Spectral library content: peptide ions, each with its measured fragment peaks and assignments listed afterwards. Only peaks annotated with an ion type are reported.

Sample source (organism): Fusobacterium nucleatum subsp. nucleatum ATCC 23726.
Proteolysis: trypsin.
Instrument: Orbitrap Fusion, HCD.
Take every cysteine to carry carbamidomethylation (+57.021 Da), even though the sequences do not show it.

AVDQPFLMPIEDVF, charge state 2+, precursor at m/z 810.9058
143.118, 1000 a2; 166.087, 874 y1; 171.113, 965 b2; 265.156, 393 y2; 286.141, 501 b3; 414.200, 387 b4; 658.324, 396 b6; 719.364, 379 y6
771.406, 671 b7; 884.436, 224 b8-18; 902.447, 729 b8
Estimated confidence: 0.99